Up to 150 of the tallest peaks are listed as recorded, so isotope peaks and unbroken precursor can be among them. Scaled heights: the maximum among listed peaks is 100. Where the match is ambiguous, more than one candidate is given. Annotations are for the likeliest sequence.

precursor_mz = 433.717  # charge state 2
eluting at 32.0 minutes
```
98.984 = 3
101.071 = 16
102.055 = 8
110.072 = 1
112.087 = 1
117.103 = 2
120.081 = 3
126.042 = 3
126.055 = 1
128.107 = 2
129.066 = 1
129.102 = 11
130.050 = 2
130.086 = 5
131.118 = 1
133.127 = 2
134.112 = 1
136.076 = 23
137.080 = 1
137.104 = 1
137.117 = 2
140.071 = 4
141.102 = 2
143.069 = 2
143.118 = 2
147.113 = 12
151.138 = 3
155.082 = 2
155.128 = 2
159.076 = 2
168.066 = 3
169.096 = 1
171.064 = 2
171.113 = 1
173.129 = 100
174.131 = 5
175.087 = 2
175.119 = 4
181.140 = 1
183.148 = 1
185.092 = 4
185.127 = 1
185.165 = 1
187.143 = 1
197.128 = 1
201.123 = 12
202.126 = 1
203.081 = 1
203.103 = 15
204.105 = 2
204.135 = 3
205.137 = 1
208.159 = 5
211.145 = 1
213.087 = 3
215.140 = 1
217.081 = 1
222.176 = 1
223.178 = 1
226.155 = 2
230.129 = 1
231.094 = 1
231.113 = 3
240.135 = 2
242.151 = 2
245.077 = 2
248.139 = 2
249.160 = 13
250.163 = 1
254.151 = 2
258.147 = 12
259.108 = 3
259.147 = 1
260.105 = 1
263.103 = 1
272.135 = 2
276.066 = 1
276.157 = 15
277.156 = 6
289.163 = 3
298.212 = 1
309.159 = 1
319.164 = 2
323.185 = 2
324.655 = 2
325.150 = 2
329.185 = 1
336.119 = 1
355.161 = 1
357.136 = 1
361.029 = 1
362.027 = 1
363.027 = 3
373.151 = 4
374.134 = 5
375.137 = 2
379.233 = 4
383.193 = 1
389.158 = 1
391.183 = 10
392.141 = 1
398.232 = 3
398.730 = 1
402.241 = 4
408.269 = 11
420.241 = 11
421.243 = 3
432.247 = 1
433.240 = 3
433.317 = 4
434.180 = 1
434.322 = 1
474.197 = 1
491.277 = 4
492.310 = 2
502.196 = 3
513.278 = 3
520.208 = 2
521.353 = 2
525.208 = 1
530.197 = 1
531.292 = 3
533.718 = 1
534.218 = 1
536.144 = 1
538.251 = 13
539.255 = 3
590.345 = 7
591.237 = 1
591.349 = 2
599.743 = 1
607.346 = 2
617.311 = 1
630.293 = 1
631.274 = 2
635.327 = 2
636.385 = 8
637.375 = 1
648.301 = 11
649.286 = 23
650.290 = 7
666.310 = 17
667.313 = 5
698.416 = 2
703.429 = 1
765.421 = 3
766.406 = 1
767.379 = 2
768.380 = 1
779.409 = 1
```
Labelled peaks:
mz,ion
147.113,y1
276.157,y2
391.183,y3
538.251,y4
666.310,y5
201.123,b2
329.185,b3
129.102,y1-H2O
130.086,y1-NH3
258.147,y2-H2O
648.301,y5-H2O
649.286,y5-NH3
324.655,y5-H2O 2+
173.129,a2
217.081,DE-CO internal
242.151,LQ internal
245.077,DE internal
263.103,FD internal
520.208,QFDE internal
101.071,Q immonium
102.055,E immonium
120.081,F immonium
174.131,a2 isotope
202.126,b2 isotope
539.255,y4 isotope
650.290,y5-NH3 isotope
667.313,y5 isotope
Matches:
1. SLQFDEK: 98%
Modified residues: none; Formula: C38H59N9O14; Theoretical neutral mass: 865.4181 Da; Bond coverage: 5 of 6; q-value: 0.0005; From protein: RPA-interacting protein (RPAIN, Q86UA6); Taxon: Homo sapiens

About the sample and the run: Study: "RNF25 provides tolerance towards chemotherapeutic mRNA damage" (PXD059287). The sample under study is from Homo sapiens. Recorded for this sample: strain: HAP1; material: cells; dose: 5 µM; time: 4 hours; extract: diGly (ubiquitin remnant) peptide enrichment. The protease used was trypsin. MS/MS on Q Exactive Plus, fragmentation by HCD.